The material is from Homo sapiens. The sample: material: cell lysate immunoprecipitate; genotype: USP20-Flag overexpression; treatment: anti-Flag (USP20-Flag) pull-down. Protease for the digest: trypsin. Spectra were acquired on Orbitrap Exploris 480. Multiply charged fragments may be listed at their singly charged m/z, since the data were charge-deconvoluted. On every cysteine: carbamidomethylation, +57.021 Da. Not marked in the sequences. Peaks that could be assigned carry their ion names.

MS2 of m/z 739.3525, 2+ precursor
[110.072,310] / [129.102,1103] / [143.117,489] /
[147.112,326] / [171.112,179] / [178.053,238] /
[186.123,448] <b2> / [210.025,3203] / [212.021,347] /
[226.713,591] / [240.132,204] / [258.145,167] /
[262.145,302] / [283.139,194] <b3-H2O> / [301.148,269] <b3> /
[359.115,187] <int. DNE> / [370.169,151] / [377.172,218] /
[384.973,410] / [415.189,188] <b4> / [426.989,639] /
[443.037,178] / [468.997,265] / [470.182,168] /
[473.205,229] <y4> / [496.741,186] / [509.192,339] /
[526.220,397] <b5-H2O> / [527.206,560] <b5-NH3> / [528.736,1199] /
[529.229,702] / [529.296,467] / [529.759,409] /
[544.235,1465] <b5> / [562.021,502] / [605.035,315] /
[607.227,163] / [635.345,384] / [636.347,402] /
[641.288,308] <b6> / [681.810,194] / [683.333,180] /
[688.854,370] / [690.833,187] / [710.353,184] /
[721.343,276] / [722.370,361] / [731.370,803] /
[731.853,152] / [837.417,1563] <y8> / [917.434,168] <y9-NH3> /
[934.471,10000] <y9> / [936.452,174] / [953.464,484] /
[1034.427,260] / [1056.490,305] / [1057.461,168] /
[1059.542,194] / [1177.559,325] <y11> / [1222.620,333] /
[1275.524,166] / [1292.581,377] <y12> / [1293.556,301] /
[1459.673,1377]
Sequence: GKDNEPPGPID[-18.0106]NSR 35%; GKDNEPPGPIDNS[-18.0106]R 5%; other 60%
Positional isomers that this scan does not fully resolve.